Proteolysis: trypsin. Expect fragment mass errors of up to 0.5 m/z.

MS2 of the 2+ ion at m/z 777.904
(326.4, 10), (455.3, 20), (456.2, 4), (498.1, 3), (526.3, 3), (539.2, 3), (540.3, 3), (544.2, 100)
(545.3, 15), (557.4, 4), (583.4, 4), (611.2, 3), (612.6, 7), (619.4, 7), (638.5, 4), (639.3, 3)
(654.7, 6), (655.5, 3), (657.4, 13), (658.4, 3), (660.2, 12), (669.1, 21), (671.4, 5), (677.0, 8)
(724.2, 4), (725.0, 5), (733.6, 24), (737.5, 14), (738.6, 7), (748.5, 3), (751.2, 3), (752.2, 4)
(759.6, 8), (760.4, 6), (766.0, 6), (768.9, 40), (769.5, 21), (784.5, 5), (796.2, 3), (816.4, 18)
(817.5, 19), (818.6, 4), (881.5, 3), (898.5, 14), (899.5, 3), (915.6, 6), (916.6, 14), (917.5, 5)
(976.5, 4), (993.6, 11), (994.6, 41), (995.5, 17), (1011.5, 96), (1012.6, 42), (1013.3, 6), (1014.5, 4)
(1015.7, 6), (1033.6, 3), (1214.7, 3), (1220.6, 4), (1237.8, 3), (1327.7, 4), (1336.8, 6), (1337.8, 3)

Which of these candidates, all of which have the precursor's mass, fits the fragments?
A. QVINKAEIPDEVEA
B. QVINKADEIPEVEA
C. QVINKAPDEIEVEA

Best fit: B
Match counts for b and y ions: 11 for A, 15 for B and 13 for C.

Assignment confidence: high
Annotated peaks:
544.2  y5
657.4  y6
1214.7  y11
1327.7  y12
455.3  b4
583.4  b5
769.5  b7
898.5  b8
1011.5  b9
1237.8  b11
1336.8  b12
669.1  b12++
733.6  b13++
526.3  y5-H2O
881.5  b8-NH3
993.6  b9-H2O
994.6  b9-NH3
1220.6  b11-NH3
768.9  parent-H2O++
456.2  b4 iso1
545.3  y5 iso1
658.4  y6 iso1
899.5  b8 iso1
995.5  b9-NH3 iso1
1012.6  b9 iso1
1337.8  b12 iso1